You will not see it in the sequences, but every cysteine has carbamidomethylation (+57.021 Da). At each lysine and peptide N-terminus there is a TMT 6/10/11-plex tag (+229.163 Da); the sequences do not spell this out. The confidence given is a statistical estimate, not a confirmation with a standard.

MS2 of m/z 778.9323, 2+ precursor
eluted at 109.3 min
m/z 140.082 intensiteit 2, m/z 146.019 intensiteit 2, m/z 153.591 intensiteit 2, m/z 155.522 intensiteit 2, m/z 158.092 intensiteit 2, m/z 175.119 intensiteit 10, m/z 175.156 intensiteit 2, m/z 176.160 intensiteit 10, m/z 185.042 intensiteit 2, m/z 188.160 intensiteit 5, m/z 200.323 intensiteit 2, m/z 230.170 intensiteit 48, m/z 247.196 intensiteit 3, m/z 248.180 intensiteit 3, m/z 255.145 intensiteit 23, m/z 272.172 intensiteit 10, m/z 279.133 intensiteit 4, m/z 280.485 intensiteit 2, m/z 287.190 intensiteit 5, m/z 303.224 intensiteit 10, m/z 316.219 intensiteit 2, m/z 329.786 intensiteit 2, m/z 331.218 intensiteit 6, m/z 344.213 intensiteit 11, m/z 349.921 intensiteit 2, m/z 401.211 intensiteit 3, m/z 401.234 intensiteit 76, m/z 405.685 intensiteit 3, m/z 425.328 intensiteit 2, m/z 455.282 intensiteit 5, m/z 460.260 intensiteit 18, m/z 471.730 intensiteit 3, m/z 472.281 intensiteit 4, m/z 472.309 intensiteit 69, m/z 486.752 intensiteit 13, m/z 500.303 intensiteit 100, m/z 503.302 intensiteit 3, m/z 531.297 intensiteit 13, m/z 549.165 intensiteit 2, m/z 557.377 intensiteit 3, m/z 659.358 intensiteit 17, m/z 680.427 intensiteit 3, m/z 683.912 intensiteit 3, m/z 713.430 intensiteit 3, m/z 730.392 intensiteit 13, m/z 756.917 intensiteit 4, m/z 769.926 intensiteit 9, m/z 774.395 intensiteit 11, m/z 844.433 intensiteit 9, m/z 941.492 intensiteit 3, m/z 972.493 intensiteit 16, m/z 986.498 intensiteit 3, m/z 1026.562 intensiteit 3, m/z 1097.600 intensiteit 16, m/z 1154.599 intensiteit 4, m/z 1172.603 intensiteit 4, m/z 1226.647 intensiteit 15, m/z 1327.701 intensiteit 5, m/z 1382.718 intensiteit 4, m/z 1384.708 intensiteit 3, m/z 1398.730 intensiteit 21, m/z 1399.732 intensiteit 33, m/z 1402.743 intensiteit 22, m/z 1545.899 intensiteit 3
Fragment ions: y1 +R 175.119, y2 +P 272.172, y6 713.430, y9 +QAN 1026.562, y10 +A 1097.600, y11 +E 1226.647, b1 +T 331.218, b2 +E 460.260, b3 +A 531.297, b4 +Q 659.358, b5 +A 730.392, b6 +N 844.433, b7 +Q 972.493, b9 +IS 1172.603, y1-NH3 158.092, y2-NH3 255.145, b9-H2O 1154.599, a1 303.224, a3 503.302, precursor-H2O²⁺ 769.926, cleaved tag 230.170
Matches:
- TEAQANQISLPR, probability 99%
PTMs: only the fixed ones; Calculated mass: 1555.8521 Da; Share of listed intensity explained: 35%; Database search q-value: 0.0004; From protein: COMM domain-containing protein 9 (COMMD9, Q9P000); Position in protein: 111-122; Protein's organism: Homo sapiens; Precursor neutral mass: 1555.850 Da; Order taken from the database: I8-S9

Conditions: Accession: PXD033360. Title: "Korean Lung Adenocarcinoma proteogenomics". Sample from Homo sapiens. Enzyme: trypsin. The instrument was Q Exactive, and the fragmentation method was HCD.